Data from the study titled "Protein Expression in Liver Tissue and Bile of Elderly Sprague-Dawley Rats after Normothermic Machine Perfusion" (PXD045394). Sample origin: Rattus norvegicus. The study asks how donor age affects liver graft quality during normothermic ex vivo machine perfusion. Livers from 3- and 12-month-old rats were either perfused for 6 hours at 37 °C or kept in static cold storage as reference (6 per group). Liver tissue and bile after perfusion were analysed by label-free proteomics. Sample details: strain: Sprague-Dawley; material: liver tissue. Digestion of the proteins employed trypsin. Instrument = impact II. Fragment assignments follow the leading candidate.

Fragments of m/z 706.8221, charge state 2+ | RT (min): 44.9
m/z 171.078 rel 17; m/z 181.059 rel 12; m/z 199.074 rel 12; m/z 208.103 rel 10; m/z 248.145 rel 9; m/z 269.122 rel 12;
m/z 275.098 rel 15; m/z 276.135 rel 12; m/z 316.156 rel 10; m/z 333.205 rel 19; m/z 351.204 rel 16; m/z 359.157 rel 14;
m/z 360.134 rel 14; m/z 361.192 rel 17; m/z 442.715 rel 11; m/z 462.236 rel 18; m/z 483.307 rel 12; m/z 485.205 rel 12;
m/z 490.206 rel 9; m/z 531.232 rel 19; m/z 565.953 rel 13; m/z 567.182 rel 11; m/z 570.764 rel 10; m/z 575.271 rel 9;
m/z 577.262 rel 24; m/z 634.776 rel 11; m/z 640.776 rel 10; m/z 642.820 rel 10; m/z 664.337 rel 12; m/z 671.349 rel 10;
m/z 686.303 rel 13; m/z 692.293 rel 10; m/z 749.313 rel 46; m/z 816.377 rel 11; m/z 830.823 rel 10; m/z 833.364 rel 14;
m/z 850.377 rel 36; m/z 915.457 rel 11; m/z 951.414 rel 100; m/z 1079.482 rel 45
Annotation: y2 (361.192), y4 (577.262), y5 (692.293), y6 (749.313), y7 (850.377), y8 (951.414), y9 (1079.482), b4 (462.236), b6 (664.337), y9-H2O^2 (531.232), internal FQ (276.135)
Plausible peptides:
1. VSFQTTGDSEWR - 99%
Elemental formula: C61H89N17O22 | Precursor mass error: -5.1 ppm | Bond coverage: 7 of 11 | From protein: Complement component 1 Q subcomponent-binding protein, mitochondrial (C1qbp, O35796) | Protein positions: 206-217 | Organism: Rattus norvegicus | Measured neutral mass: 1411.630 Da | Peptide ends: one end was not made by the enzyme | Order not fixed by the main ion series: V1-F3, S9-E10, W11-R12